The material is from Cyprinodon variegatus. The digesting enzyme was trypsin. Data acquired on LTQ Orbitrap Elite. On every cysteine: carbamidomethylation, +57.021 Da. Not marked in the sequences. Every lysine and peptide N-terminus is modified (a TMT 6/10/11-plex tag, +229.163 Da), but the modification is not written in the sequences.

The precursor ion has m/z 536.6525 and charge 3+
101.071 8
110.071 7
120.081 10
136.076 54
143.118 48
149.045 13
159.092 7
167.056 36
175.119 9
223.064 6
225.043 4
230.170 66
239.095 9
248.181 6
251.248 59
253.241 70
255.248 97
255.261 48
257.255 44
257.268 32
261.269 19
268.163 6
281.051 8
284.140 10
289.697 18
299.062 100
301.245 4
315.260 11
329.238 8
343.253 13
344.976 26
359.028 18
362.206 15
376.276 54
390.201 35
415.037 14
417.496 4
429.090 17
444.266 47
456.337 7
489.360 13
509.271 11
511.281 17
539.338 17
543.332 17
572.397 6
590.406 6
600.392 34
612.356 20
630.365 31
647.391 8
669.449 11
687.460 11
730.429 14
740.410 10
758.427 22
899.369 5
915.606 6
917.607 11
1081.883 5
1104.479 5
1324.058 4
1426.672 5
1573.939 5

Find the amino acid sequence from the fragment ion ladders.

Neutral precursor mass: 1606.936 Da, from m/z 536.6525 at charge 3+.

Take water plus a proton (19.018) as the start and read the y series from the C-terminus:
y1 376.276: +357.258 = K(+229.16)
y2 489.360: +113.084 = L/I
y3 590.406: +101.046 = T
y4 687.460: +97.054 = P
The whole peptide (MH+) lies 920.48 above the last y ion, matching a gap that this step does not resolve

b ions: N-terminus first, starting mass one proton (1.007):
b1 329.238: +328.231 = V with the terminal +229.16
b2 444.266: +115.028 = D
b3 543.332: +99.066 = V
b4 630.365: +87.033 = S
b5 758.427: +128.062 = Q

The complement of y 687.460 lies 163.06 from b 758.427: Y

Result: VDVSQYPTIK, 1606.934 Da (calculated). Note that the steps do not separate L from I.

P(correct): 99%
Peak identities: 230.170 [tag ion] | 376.276 [y1+] | 136.076 [immonium Y] | 444.266 [b2+] | 630.365 [b4+] | 758.427 [b5+] | 612.356 [b4-H2O+] | 543.332 [b3+] | 730.429 [a5+] | 489.360 [y2+] | 687.460 [y4+] | 669.449 [y4-H2O+] | 740.410 [b5-H2O+] | 329.238 [b1+] | 101.071 [immonium Q] | 590.406 [y3+] | 572.397 [y3-H2O+] | 301.245 [a1+]